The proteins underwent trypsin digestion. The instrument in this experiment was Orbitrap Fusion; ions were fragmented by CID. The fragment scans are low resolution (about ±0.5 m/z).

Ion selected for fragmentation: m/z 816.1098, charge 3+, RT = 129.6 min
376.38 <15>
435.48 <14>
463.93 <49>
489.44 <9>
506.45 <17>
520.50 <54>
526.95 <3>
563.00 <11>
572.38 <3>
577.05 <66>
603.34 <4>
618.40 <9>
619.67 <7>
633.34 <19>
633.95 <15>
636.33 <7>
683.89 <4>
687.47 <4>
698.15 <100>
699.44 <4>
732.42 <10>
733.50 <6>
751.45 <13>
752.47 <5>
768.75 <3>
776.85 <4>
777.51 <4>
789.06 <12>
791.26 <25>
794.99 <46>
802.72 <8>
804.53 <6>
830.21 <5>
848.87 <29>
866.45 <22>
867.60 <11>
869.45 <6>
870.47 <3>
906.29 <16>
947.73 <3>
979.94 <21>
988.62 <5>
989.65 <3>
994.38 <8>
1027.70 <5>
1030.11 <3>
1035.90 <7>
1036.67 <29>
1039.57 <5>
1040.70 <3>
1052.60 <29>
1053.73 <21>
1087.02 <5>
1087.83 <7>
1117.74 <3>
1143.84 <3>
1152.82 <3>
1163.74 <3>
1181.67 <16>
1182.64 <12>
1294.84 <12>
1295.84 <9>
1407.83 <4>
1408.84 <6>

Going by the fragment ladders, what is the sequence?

The 3+ precursor at m/z 816.1098 corresponds to a neutral mass of 2445.308 Da.

y ladder from the C-terminus, baseline water + proton = 19.018:
y1 376.38: +357.36 = K(+229.16)
y2 489.44: +113.06 = L/I
y3 636.33: +146.89 = a gap consistent with F, or M(+15.99)
y4 751.45: +115.12 = D
y5 866.45: +115.00 = D
y6 1052.60: +186.15 = W
y7 1181.67: +129.07 = E
y8 1294.84: +113.17 = L/I
y9 1407.83: +112.99 = L/I
Whole peptide (MH+) minus the last y ion: 1038.48 = a stretch that the mass alone does not identify

b series, N-terminal residue first, counted from a proton (1.007):
b ion 603.34: +602.33 = a stretch that the mass alone does not identify
b ion 732.42: +129.08 = E
b ion 869.45: +137.03 = H
b ion 1039.57: +170.12 = maybe A + V, or G + L/I; order not shown
b ion 1152.82: +113.25 = L/I

From these steps alone: [gap 602.33]EH[gap 170.12]LLEWDD[gap 146.89]LK[+229.1629]. L stands for leucine or isoleucine, which have the same mass.

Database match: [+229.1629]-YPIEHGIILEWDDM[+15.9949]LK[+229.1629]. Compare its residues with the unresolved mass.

602.33: [+229.1629]-YPI, 602.363 by calculation
170.12: GI, 170.106 by calculation
146.89: M[+15.9949], 147.035 by calculation
The whole peptide comes to 2445.302 Da, against 2445.308 measured.

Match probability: 0.99
Assignments: 376.38 y1, 435.48 b5(2+), 463.93 b6(2+), 489.44 y2, 520.50 b7(2+), 526.95 y6(2+), 577.05 b8(2+), 603.34 b3, 618.40 y3-H2O, 633.34 b9(2+), 636.33 y3, 698.15 b10(2+), 732.42 b4, 751.45 y4, 752.47 y4 M+1, 791.26 b11(2+), 848.87 b12(2+), 866.45 y5, 867.60 y5 M+1, 869.45 b5, 870.47 b5 M+1, 906.29 b13(2+), 979.94 b14(2+), 1039.57 b7, 1040.70 b7 M+1, 1052.60 y6, 1053.73 y6 M+1, 1152.82 b8, 1181.67 y7, 1182.64 y7 M+1, 1294.84 y8, 1295.84 y8 M+1, 1407.83 y9